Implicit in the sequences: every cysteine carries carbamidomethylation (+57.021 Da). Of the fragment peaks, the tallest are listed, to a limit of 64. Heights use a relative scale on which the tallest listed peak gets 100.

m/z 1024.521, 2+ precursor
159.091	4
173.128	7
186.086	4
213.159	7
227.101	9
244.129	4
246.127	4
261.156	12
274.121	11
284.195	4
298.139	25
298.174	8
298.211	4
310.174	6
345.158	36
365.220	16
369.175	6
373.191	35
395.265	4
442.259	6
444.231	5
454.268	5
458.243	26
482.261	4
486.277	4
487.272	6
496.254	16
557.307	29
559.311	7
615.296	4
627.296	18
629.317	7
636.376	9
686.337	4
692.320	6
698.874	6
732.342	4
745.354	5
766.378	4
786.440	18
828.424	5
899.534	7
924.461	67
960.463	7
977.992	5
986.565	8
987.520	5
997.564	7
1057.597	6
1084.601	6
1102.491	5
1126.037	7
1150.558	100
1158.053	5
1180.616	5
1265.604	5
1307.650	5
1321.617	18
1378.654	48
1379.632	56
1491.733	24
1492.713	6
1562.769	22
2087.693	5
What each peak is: 1150.558 -> y9, 924.461 -> y7, 1378.654 -> y12, 345.158 -> int CLA, 373.191 -> b3, 557.307 -> b5, 458.243 -> int CLAI, 1491.733 -> y13, 1562.769 -> y14, 627.296 -> y4, 1321.617 -> y11, 496.254 -> y3, 274.121 -> int CL, 227.101 -> int PE, 298.174 -> int PSL, 213.159 -> b2, 310.174 -> y2, 246.127 -> int CL-CO, 486.277 -> b4, 615.296 -> int PSLMW, 159.091 -> immonium W, 298.211 -> int LAI
Peptide: LVCLAIGGNPEPSLMWYK (99%)
Molecular formula: C94H146N22O25S2
Calculated mass: 2047.0271 Da
Intensity explained: 60%
Cleavages seen: 11 of 17
Stretches of unproven order: L1-V2, G8-N9, P10-E11, P12-L14, Y17-K18

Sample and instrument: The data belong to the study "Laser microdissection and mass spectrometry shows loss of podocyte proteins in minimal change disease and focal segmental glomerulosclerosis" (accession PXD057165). The analysed material came from Homo sapiens. Conditions of this sample: material: kidney glomeruli (laser-microdissected, FFPE biopsy); clinical group: membranous nephropathy. Cleavage enzyme: trypsin. Spectra from Q Exactive.